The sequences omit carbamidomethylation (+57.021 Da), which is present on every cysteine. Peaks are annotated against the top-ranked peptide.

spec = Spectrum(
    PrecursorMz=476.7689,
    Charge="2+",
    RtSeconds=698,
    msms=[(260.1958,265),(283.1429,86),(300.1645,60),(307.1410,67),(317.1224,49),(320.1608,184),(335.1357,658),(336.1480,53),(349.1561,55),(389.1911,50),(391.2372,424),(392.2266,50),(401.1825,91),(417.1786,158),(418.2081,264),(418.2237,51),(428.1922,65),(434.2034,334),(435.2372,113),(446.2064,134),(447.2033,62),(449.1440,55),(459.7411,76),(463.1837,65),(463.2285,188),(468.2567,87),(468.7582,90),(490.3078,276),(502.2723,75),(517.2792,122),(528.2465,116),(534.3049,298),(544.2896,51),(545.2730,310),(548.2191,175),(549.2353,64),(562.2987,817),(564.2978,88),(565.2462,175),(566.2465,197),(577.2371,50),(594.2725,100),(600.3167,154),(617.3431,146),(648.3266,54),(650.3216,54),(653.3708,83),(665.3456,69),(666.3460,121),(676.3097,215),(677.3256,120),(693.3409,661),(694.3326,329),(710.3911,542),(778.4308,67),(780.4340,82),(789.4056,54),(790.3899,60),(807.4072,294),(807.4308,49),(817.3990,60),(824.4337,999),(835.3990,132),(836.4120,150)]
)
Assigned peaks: 260.1958 [y2 +LK] | 391.2372 [y3 +M] | 490.3078 [y4 +V] | 653.3708 [y5 +Y] | 710.3911 [y6 +G] | 824.4337 [y7 +N] | 300.1645 [b3 +KNG] | 463.2285 [b4 +Y] | 562.2987 [b5 +V] | 693.3409 [b6 +M] | 807.4072 [y7-NH3] | 283.1429 [b3-NH3] | 446.2064 [b4-NH3] | 544.2896 [b5-H2O] | 545.2730 [b5-NH3] | 676.3097 [b6-NH3] | 789.4056 [b7-NH3] | 435.2372 [a4] | 534.3049 [a5] | 665.3456 [a6] | 468.2567 [p-NH3++] | 320.1608 [internal GYV] | 335.1357 [internal NGY] | 434.2034 [internal NGYV] | 468.7582 [p-NH3++ isotope]
Proposed peptide: KNGYVMLK
Posterior probability: 0.99
Modified residues: none | Elemental formula: C43H73N11O11S | Theoretical neutral mass: 951.5212 Da | Precursor mass error: +2.2 ppm | Matched intensity: 65% | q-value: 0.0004 | Stretches of unproven order: L7-K8

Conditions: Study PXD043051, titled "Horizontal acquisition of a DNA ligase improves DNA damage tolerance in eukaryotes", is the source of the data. Sample species: Adineta vaga. Recorded for this sample: material: whole animal soluble protein extract. Proteolytic enzyme: trypsin. Instrument used: timsTOF Pro.